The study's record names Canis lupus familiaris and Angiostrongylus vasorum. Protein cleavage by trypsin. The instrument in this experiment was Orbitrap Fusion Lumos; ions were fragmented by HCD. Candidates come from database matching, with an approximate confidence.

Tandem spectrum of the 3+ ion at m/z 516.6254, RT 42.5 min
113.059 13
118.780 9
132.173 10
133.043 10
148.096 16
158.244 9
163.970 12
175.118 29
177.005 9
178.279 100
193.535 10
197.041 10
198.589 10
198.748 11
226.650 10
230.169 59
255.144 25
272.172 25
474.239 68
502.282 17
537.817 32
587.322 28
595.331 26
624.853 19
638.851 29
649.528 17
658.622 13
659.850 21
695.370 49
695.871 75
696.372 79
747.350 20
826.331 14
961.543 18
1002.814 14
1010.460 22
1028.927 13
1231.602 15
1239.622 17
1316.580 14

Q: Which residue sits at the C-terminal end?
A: Arginine, written R.

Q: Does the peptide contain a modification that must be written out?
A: Yes, it has a TMT 6/10/11-plex tag on the N-terminus, carbamidomethylation on C4 and a TMT 6/10/11-plex tag on K7.

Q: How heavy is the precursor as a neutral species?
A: 1546.854 Da, obtained as 3 × (m/z − 1.00728).

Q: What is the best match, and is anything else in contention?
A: (+229.16)-EDIC(+57.02)TAK(+229.16)PR [99%]

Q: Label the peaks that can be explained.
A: Imm-C(cam) at 133.043, y1 at 175.118, intact tag at 230.169, y2-17 at 255.144, y2 at 272.172, b2 at 474.239, y7^2 at 537.817, b3 at 587.322, y8^2 at 595.331, b7^2 at 638.851, b4 at 747.350, y6 at 961.543

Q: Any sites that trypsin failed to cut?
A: No site was missed.

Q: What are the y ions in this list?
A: y1, y2, y6, y7 and y8.